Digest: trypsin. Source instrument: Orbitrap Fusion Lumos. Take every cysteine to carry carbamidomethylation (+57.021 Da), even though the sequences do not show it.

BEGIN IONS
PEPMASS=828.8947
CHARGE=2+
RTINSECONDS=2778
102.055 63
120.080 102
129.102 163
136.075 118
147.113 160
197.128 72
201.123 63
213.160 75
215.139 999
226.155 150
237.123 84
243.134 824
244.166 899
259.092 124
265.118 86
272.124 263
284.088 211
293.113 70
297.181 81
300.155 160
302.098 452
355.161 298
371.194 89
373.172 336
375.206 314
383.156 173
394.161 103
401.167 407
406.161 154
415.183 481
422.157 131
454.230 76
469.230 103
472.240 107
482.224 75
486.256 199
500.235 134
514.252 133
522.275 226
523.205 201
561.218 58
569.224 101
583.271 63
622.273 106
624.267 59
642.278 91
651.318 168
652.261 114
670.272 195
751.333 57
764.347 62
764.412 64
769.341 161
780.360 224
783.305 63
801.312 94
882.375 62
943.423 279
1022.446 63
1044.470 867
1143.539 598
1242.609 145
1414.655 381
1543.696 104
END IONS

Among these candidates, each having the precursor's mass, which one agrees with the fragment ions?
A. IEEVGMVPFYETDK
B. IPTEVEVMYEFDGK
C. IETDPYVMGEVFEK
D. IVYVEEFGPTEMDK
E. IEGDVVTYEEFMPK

Option E, IEGDVVTYEEFMPK. Series b and y, matched ions: 4 for A, 2 for B, 4 for C, 3 for D and 16 for E.

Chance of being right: 0.99
Fragment matches:
  102.055 immonium E
  120.080 immonium F
  129.102 y1-H2O
  136.075 immonium Y
  147.113 y1
  201.123 internal VT
  215.139 a2
  226.155 y2-H2O
  237.123 internal TY-CO
  243.134 b2
  244.166 y2
  259.092 internal EE
  265.118 internal TY
  272.124 internal GDV
  284.088 internal EGD-H2O
  293.113 internal YE
  300.155 b3
  302.098 internal EGD
  371.194 internal GDVV
  375.206 y3
  394.161 internal TYE
  401.167 internal EGDV
  406.161 internal EEF
  415.183 b4
  422.157 internal YEE
  486.256 a5
  514.252 b5
  522.275 y4
  523.205 internal TYEE
  569.224 internal YEEF
  651.318 y5
  780.360 y6
  943.423 y7
  1044.470 y8
  1143.539 y9
  1242.609 y10
  1414.655 y12
  1543.696 y13